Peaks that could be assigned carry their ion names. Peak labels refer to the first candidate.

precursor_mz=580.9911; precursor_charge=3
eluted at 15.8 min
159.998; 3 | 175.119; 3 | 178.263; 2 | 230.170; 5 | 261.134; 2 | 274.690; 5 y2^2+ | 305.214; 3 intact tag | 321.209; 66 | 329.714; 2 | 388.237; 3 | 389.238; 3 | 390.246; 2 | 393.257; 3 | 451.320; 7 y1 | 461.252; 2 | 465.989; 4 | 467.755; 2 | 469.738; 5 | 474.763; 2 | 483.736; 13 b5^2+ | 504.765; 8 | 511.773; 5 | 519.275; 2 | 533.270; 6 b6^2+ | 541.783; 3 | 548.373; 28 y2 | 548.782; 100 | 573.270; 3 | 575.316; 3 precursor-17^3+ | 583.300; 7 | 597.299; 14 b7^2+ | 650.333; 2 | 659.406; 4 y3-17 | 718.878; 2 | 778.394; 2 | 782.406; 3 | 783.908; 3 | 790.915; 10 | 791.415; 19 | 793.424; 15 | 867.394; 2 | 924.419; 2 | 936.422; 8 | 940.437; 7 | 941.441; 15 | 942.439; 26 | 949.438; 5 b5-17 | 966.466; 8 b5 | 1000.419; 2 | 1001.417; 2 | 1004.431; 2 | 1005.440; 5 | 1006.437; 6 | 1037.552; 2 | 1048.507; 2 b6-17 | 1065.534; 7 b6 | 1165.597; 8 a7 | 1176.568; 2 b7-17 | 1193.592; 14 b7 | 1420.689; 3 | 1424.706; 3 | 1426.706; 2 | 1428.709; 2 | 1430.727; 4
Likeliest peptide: [TMTpro]-REC[Carbamidomethyl]SEVQPK[TMTpro] [0.95]
Modified residues: a TMTpro tag on the N-terminus, carbamidomethylation on C3 and a TMTpro tag on K9
Elemental formula: C61[13C]14H127N17[15N]4O23S
Calculated mass: 1739.9485 Da
Explained intensity: 24%
Cleavages seen: 4 of 8
Protein: NADH dehydrogenase [ubiquinone] 1 alpha subcomplex subunit 2 (Ndufa2, Q9CQ75)
Taxon: Mus musculus
Observed mass: 1739.951 Da
Specificity: one end was not made by the enzyme
Order taken from the database: R1-E5

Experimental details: The material is from Mus musculus. Digest: trypsin. Spectra were acquired by HCD fragmentation; the instrument was Orbitrap Fusion Lumos.